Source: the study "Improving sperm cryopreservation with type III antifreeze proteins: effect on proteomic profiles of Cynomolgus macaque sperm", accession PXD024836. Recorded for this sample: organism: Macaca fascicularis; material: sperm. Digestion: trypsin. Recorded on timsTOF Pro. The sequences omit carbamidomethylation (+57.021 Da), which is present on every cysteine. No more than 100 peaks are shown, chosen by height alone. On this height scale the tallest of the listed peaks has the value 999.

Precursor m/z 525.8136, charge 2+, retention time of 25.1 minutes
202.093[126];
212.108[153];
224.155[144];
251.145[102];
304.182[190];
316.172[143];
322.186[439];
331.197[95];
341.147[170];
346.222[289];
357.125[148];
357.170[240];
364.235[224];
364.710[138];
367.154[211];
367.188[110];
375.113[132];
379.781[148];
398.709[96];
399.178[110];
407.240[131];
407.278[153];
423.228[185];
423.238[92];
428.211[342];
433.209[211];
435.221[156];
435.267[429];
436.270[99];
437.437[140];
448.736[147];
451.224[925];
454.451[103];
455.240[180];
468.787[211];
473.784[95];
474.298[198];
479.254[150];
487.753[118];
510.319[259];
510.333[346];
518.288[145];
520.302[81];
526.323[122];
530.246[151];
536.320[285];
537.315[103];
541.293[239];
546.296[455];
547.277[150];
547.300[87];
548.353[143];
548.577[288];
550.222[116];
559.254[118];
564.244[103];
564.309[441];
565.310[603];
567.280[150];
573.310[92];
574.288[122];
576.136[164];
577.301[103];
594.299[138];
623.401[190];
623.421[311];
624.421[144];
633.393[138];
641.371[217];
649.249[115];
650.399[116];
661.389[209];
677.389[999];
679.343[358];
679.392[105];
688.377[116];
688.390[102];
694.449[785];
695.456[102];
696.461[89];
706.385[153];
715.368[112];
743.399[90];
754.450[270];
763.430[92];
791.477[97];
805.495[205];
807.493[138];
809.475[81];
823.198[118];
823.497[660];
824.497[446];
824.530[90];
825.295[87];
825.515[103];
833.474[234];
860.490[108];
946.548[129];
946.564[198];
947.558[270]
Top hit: NLEAIHIIK (95%)
Molecular formula: C48H83N13O13 | Cleavages seen: 5 of 8 | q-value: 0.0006 | Measured neutral mass: 1049.613 Da | Cleavage: one end was not made by the enzyme | Order taken from the database: H6-K9
Fragment ions:
* 357.170 = b3
* 428.211 = b4
* 468.787 = y8^2
* 510.333 = y4
* 541.293 = b5
* 623.421 = y5
* 624.421 = y5 isotope
* 694.449 = y6
* 695.456 = y6 isotope
* 696.461 = y6 2nd isotope
* 805.495 = y7-H2O
* 823.497 = y7
* 824.497 = y7 isotope